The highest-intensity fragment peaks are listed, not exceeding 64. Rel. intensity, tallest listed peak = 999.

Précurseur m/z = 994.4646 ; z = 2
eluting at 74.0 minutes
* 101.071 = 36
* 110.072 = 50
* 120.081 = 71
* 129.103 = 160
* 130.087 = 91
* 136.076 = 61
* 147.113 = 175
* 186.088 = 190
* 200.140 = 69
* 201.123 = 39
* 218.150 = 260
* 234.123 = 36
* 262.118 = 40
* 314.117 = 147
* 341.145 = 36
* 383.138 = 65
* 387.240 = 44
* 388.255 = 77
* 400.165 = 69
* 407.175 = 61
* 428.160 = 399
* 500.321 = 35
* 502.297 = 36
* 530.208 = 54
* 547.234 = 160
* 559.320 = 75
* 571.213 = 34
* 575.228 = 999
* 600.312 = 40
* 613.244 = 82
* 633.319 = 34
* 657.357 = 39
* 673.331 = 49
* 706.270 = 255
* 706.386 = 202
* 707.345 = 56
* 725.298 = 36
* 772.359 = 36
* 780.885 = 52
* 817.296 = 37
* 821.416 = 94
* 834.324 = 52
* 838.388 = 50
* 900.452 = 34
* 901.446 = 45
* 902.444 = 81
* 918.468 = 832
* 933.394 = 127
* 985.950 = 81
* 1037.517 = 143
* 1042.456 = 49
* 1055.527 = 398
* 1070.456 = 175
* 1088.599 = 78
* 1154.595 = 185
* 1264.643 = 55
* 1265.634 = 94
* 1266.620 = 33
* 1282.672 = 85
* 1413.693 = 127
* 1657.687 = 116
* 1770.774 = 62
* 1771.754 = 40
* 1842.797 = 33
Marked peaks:
y1 147.113
y2 218.150
y4 388.255
y5 502.297
y6 559.320
y7 706.386
y8 821.416
y9 918.468
y10 1055.527
y11 1154.595
y13 1413.693
y13++ 707.345
y14++ 780.885
b3 314.117
b4 428.160
b5 575.228
b6 706.270
b7 834.324
b8 933.394
b9 1070.456
b15 1657.687
b16 1770.774
y1-H2O 129.103
y1-NH3 130.087
y2-H2O 200.140
y2-NH3 201.123
y9-H2O 900.452
y9-NH3 901.446
y10-H2O 1037.517
y12-H2O 1264.643
y12-NH3 1265.634
y12-NH3++ 633.319
b7-NH3 817.296
a4 400.165
a5 547.234
a9 1042.456
precursor-NH3++ 985.950
internal-AN 186.088
internal-NF-CO 234.123
internal-NF 262.118
internal-FMQ 407.175
Imm-Q 101.071
Imm-H 110.072
Imm-F 120.081
Putative IDs:
* C(pyrocam)VANFMQVHPDFGNGIAK (more likely than not)

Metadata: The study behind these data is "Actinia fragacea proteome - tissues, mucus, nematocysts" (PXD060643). Species: Actinia fragacea. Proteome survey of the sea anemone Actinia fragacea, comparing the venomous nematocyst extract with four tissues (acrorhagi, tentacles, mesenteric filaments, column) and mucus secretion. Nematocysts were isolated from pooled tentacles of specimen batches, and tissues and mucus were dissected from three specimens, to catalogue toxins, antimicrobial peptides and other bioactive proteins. Proteolysis: trypsin. Acquisition: HCD on Q Exactive HF.